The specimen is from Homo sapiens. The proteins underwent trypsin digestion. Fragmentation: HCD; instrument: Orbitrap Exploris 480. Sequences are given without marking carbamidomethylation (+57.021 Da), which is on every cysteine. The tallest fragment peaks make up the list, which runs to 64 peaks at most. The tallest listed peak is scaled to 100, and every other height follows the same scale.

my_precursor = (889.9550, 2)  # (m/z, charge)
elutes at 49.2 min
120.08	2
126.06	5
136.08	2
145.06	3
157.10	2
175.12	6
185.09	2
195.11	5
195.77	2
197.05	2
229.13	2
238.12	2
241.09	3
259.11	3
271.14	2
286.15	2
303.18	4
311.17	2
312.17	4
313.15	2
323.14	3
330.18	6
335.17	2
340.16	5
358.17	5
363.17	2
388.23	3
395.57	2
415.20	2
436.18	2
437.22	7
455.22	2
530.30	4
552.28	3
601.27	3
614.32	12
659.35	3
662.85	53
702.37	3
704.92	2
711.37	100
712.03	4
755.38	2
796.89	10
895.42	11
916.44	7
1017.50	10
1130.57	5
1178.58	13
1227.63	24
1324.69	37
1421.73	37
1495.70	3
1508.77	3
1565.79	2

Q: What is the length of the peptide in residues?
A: Residues: 19.

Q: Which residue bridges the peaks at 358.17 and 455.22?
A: The gap amounts to 97.05; the matching residue is proline (P) at residue mass 97.05.

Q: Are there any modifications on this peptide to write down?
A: No reportable modification.

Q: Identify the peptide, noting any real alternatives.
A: {"GGVGSPPPLTQEEAAAAAR": 0.99}

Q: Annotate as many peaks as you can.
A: GS internal = 145.06 | GV internal = 157.10 | y1 = 175.12 | SP internal = 185.09 | PP internal = 195.11 | y2-NH3 = 229.13 | b4 = 271.14 | a5 = 330.18 | b5-H2O = 340.16 | b5 = 358.17 | y4 = 388.23 | b6-H2O = 437.22 | b6 = 455.22 | y6 = 530.30 | b7 = 552.28 | y12(2+) = 614.32 | y7 = 659.35 | y13(2+) = 662.85 | y14-H2O(2+) = 702.37 | y14(2+) = 711.37 | y9 = 916.44 | y10 = 1017.50 | y11 = 1130.57 | y12 = 1227.63 | y13 = 1324.69 | y14 = 1421.73 | y15 = 1508.77 | y16 = 1565.79

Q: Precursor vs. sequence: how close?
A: The m/z should be 889.9552 in theory, so the error is -0.2 ppm.